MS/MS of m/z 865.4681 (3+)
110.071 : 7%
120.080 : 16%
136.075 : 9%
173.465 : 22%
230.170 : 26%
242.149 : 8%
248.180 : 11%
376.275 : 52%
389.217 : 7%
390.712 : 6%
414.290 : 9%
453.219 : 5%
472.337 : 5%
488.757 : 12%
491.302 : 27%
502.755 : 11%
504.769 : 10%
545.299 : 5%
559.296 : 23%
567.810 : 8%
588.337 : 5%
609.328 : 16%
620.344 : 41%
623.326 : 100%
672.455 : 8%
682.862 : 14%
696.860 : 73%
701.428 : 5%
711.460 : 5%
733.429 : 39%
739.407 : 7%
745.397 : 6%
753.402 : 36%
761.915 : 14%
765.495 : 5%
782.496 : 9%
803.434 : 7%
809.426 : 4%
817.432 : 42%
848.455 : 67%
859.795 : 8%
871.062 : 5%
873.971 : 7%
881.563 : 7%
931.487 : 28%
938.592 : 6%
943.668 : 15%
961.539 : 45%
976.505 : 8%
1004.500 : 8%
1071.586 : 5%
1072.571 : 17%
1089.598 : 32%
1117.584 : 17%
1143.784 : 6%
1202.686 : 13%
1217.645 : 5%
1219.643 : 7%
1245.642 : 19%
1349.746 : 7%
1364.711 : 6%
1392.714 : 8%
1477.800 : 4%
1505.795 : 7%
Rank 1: [+229.1629]-TREEC[+57.0215]VLQFLQLDIEDK[+229.1629], probability 99%
Monoisotopic mass: 2593.3827 Da
Precursor mass error: -0.1 ppm
Explained intensity: 78%
Bonds covered: 13 of 16
Source protein: Uncharacterized protein (CTHT_0034160, G0S647)
Precursor neutral mass: 2593.382 Da
Order not shown by the fragments: T1-E4
Annotation: {"immonium F": 120.080, "tag ion": 230.170, "internal-LQ": 242.149, "y1": 376.275, "internal-LQF": 389.217, "b5++": 453.219, "y2": 491.302, "b6++": 502.755, "y7++": 545.299, "b7++": 559.296, "y3": 620.344, "b8++": 623.326, "b9++": 696.860, "y4": 733.429, "y10++": 739.407, "b4": 745.397, "b10++": 753.402, "b11++": 817.432, "y5": 848.455, "parent-NH3+++": 859.795, "b12++": 873.971, "b13++": 931.487, "y6": 961.539, "a6": 976.505, "b6": 1004.500, "y7-H2O": 1071.586, "y7-NH3": 1072.571, "y7": 1089.598, "b7": 1117.584, "y8": 1202.686, "a8": 1217.645, "b8": 1245.642, "y9": 1349.746, "a9": 1364.711, "b9": 1392.714, "y10": 1477.800, "b10": 1505.795}

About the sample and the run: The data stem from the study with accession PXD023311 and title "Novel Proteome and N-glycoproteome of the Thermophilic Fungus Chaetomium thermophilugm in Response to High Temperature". organism=Thermochaetoides thermophila. Conditions of this sample: strain: CGMCC 3.17990; material: mycelium; medium: CCM medium; time: 3 days growth; temperature: 30, 50 and 55 °C mixed in one TMT set; fraction: 15. Digestion: trypsin. The fragmentation method was HCD, and the measurements were made on Q Exactive Plus.